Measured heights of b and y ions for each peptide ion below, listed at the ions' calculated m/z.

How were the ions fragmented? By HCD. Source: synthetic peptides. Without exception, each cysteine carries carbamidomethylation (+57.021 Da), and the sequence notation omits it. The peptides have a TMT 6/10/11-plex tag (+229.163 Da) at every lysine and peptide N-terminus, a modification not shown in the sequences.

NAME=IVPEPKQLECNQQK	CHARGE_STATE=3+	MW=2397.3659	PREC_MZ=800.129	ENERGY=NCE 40
343.254 = 100 "b1+"
376.276 = 23 "y1+"
442.323 = 62 "b2+"
504.334 = 14 "y2+"
561.868 = 5 "b6++"
625.897 = 7 "b7++"
632.393 = 8 "y3+"
668.418 = 18 "b4+"
682.439 = 4 "b8++"
746.436 = 9 "y4+"
746.961 = 3 "b9++"
817.458 = 2 "y9++"
865.985 = 32 "y10++"
883.997 = 2 "b11++"
906.466 = 15 "y5+"
930.506 = 2 "y11++"
948.027 = 2 "b12++"
979.032 = 19 "y12++"
1028.567 = 5 "y13++"
1035.509 = 12 "y6+"
1148.593 = 9 "y7+"
1276.652 = 6 "y8+"
1730.962 = 1 "y10+"

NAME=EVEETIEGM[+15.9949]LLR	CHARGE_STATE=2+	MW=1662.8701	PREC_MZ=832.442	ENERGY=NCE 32
175.119 = 67 "y1+"
359.213 = 100 "b1+"
458.281 = 67 "b2+"
587.324 = 67 "b3+"
605.344 = 33 "y5+"
716.366 = 67 "b4+"
817.414 = 67 "b5+"
930.498 = 33 "b6+"
1059.541 = 67 "b7+"
1116.562 = 33 "b8+"

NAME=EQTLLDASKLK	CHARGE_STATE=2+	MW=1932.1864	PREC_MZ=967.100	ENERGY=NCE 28
359.213 = 26 "b1+"
376.276 = 45 "y1+"
487.271 = 17 "b2+"
489.360 = 15 "y2+"
502.847 = 40 "y5++"
560.361 = 5 "y6++"
588.319 = 15 "b3+"
616.903 = 4 "y7++"
701.403 = 27 "b4+"
722.924 = 6 "b9++"
723.968 = 5 "y9++"
779.466 = 33 "b10++"
787.998 = 24 "y10++"
814.487 = 30 "b5+"
846.618 = 7 "y3+"
929.514 = 100 "b6+"
933.650 = 17 "y4+"
1000.551 = 9 "b7+"
1004.687 = 97 "y5+"
1087.583 = 5 "b8+"
1119.714 = 25 "y6+"
1232.798 = 16 "y7+"
1345.882 = 5 "y8+"
1557.925 = 6 "b10+"

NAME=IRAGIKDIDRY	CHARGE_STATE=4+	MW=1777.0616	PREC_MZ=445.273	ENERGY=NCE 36
182.081 = 7 "y1+"
250.181 = 12 "b2++"
285.700 = 1 "b3++"
314.211 = 3 "b4++"
338.182 = 34 "y2+"
343.254 = 14 "b1+"
366.590 = 3 "b6+++"
370.753 = 2 "b5++"
404.932 = 100 "b7+++"
442.627 = 8 "b8+++"
453.209 = 9 "y3+"
480.969 = 77 "b9+++"
519.793 = 31 "y6++"
566.293 = 35 "y4+"
576.335 = 8 "y7++"
604.845 = 13 "y8++"
606.895 = 5 "b7++"
640.364 = 14 "y9++"
681.320 = 15 "y5+"
720.951 = 3 "b9++"
740.498 = 4 "b5+"
1596.995 = 1 "b10+"

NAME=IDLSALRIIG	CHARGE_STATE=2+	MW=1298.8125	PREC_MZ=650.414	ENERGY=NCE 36
189.123 = 13 "y2+"
302.207 = 2 "y3+"
343.254 = 32 "b1+"
458.281 = 81 "b2+"
499.813 = 100 "b7++"
556.355 = 31 "b8++"
571.365 = 15 "b3+"
612.898 = 34 "b9++"
642.430 = 7 "y6+"
658.397 = 21 "b4+"
729.434 = 58 "b5+"
842.546 = 67 "y8+"
957.573 = 31 "y9+"

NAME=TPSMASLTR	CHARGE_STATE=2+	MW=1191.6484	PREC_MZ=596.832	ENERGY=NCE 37
175.119 = 42 "y1+"
276.167 = 4 "y2+"
331.218 = 54 "b1+"
389.251 = 2 "y3+"
431.726 = 2 "y8++"
476.283 = 4 "y4+"
515.303 = 8 "b3+"
547.320 = 5 "y5+"
646.343 = 16 "b4+"
678.360 = 6 "y6+"
717.380 = 17 "b5+"
765.392 = 9 "y7+"
804.412 = 31 "b6+"
862.445 = 100 "y8+"
917.496 = 10 "b7+"